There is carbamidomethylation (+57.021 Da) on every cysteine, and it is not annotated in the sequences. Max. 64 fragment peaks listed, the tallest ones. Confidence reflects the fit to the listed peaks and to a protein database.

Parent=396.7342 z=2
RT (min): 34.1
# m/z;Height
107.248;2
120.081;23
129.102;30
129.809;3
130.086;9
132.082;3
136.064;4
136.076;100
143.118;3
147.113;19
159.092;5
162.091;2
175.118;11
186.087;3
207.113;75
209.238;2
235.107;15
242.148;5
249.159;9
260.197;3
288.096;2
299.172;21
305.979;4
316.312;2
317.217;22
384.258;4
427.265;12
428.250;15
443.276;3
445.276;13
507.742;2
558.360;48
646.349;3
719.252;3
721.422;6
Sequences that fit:
1) AYIQGLK | 0.99
Modified residues: none
Theoretical neutral mass: 791.4541 Da
Intensity explained: 82%
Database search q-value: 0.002
Source protein: All-trans-retinol 13,14-reductase (RETSAT, Q6NUM9)
Taxon: Homo sapiens
Assigned peaks:
129.102: y1-H2O
130.086: y1-NH3
136.076: imm. Y
147.113: y1
186.087: int(QG)
207.113: a2
235.107: b2
242.148: int(IQ)
260.197: y2
299.172: int(IQG)
317.217: y3
427.265: y4-H2O
428.250: y4-NH3
445.276: y4
558.360: y5
646.349: b6
721.422: y6

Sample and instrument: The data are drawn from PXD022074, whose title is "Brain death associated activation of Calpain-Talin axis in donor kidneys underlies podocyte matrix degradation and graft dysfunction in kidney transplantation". Sample origin: Homo sapiens. The protease used was trypsin. Instrument for these spectra: Q Exactive HF.